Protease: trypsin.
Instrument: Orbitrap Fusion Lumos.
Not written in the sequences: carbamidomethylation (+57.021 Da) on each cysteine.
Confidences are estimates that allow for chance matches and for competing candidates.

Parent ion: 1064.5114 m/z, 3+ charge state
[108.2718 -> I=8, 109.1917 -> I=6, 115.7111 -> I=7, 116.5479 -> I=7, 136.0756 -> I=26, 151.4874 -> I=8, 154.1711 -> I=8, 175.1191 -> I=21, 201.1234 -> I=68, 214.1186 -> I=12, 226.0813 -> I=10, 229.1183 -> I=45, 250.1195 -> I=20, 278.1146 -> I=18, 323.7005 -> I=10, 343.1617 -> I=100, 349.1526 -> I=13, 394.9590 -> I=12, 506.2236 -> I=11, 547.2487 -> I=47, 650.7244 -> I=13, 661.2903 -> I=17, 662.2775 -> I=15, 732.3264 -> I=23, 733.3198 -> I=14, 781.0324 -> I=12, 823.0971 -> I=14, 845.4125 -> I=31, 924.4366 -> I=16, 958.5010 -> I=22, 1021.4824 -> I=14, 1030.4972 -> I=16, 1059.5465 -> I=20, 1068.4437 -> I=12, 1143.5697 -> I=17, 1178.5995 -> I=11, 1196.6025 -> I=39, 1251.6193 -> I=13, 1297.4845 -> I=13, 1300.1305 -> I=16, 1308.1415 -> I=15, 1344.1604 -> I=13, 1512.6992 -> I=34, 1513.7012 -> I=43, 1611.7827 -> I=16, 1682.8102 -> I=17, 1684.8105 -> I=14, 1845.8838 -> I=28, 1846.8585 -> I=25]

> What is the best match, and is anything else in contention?
DLNYANGTGLINVYAVSDDHTLLANGAEDR (firm, 99%)

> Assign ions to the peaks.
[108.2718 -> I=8 [unassigned], 109.1917 -> I=6 [unassigned], 115.7111 -> I=7 [unassigned], 116.5479 -> I=7 [unassigned], 136.0756 -> I=26 [immonium Y], 151.4874 -> I=8 [unassigned], 154.1711 -> I=8 [unassigned], 175.1191 -> I=21 [y1], 201.1234 -> I=68 [a2], 214.1186 -> I=12 [int. NV], 226.0813 -> I=10 [unassigned], 229.1183 -> I=45 [b2], 250.1195 -> I=20 [int. NY-CO], 278.1146 -> I=18 [int. NY], 323.7005 -> I=10 [unassigned], 343.1617 -> I=100 [b3], 349.1526 -> I=13 [int. NYA], 394.9590 -> I=12 [unassigned], 506.2236 -> I=11 [b4], 547.2487 -> I=47 [y5], 650.7244 -> I=13 [unassigned], 661.2903 -> I=17 [y6], 662.2775 -> I=15 [unassigned], 732.3264 -> I=23 [y7], 733.3198 -> I=14 [unassigned], 781.0324 -> I=12 [unassigned], 823.0971 -> I=14 [unassigned], 845.4125 -> I=31 [y8], 924.4366 -> I=16 [unassigned], 958.5010 -> I=22 [y9], 1021.4824 -> I=14 [y19-H2O^2], 1030.4972 -> I=16 [y19^2], 1059.5465 -> I=20 [y10], 1068.4437 -> I=12 [unassigned], 1143.5697 -> I=17 [y21^2], 1178.5995 -> I=11 [y11-H2O], 1196.6025 -> I=39 [y11], 1251.6193 -> I=13 [unassigned], 1297.4845 -> I=13 [unassigned], 1300.1305 -> I=16 [unassigned], 1308.1415 -> I=15 [y25^2], 1344.1604 -> I=13 [unassigned], 1512.6992 -> I=34 [unassigned], 1513.7012 -> I=43 [y14], 1611.7827 -> I=16 [unassigned], 1682.8102 -> I=17 [unassigned], 1684.8105 -> I=14 [unassigned], 1845.8838 -> I=28 [unassigned], 1846.8585 -> I=25 [y17]]

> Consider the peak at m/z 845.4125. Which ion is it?
The peak at m/z 845.4125 is y8: the last 8 residues (LANGAEDR), charge 1+.